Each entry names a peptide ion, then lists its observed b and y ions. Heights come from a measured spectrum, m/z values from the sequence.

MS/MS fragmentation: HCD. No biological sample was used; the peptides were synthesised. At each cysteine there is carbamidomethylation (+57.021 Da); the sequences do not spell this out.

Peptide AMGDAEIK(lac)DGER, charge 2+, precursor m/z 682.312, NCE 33
175.12 (0.585) (y1); 203.08 (0.187) (b2)
260.11 (0.061) (b3); 304.16 (0.396) (y2)
361.18 (0.308) (y3); 375.13 (0.075) (b4)
476.21 (0.144) (y4); 575.21 (0.031) (b6)
676.33 (0.403) (y5); 789.41 (0.957) (y6)
918.45 (1.000) (y7); 989.49 (0.332) (y8)
1104.52 (0.131) (y9); 1161.54 (0.721) (y10)

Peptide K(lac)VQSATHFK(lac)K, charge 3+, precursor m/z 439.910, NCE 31
147.11 (0.748) (y1); 293.66 (0.020) (b5++)
300.19 (0.738) (b2); 316.18 (0.979) (y4++)
344.19 (0.024) (b6++); 347.23 (0.708) (y2)
366.71 (0.364) (y5++); 402.22 (0.358) (y6++)
412.72 (0.109) (b7++); 428.25 (0.464) (b3)
445.74 (0.817) (y7++); 486.25 (0.019) (b8++)
494.30 (0.990) (y3); 509.77 (0.907) (y8++)
515.28 (0.239) (b4); 559.30 (0.716) (y9++)
586.31 (0.120) (b9++); 631.36 (0.746) (y4)
687.37 (0.059) (b6); 732.40 (0.411) (y5)
803.44 (0.260) (y6); 824.43 (0.021) (b7)
890.47 (1.000) (y7); 971.49 (0.067) (b8)
1018.53 (0.027) (y8)

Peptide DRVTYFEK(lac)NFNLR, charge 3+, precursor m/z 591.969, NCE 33
175.12 (0.250) (y1); 272.14 (0.037) (b2)
288.20 (0.140) (y2); 371.20 (0.055) (b3)
402.25 (0.293) (y3); 432.24 (0.047) (y6++)
472.25 (0.241) (b4); 549.31 (0.500) (y4)
556.27 (0.106) (b8++); 635.31 (0.650) (b5)
663.36 (1.000) (y5); 782.38 (0.422) (b6)
863.47 (0.489) (y6); 911.43 (0.408) (b7)
992.52 (0.262) (y7); 1111.54 (0.077) (b8)
1139.58 (0.036) (y8); 1225.58 (0.042) (b9)

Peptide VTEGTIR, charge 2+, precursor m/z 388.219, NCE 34
175.12 (1.000) (y1); 201.12 (0.342) (b2)
288.20 (0.216) (y2); 389.25 (0.378) (y3)

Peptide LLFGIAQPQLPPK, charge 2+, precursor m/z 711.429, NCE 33
147.11 (0.202) (y1); 227.18 (0.418) (b2)
244.17 (0.138) (y2); 341.22 (1.000) (y3)
431.27 (0.151) (b4); 454.30 (0.067) (y4)
679.41 (0.597) (y6); 807.47 (0.086) (y7)
878.51 (0.343) (y8); 991.59 (0.121) (y9)
1048.61 (0.240) (y10); 1195.68 (0.151) (y11)

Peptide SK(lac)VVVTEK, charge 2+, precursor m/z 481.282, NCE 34
147.11 (0.224) (y1); 276.16 (0.184) (y2)
288.16 (0.786) (b2); 377.20 (0.656) (y3)
387.22 (0.296) (b3); 437.77 (0.059) (y7++)
476.27 (0.435) (y4); 486.29 (0.063) (b4)
575.34 (0.581) (y5); 585.36 (0.007) (b5)
674.41 (1.000) (y6); 874.52 (0.044) (y7)

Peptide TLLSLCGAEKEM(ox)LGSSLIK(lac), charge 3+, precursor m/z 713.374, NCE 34
110.07 (0.021) (y1++); 215.14 (0.076) (b2)
219.13 (0.053) (y1); 328.22 (0.017) (b3)
332.22 (0.012) (y2); 338.70 (0.011) (y6++)
395.24 (0.008) (y7++); 528.34 (0.008) (b5)
601.81 (0.021) (b11++); 676.39 (0.757) (y6)
697.37 (0.010) (y12++); 789.47 (1.000) (y7)
1073.57 (0.233) (b10)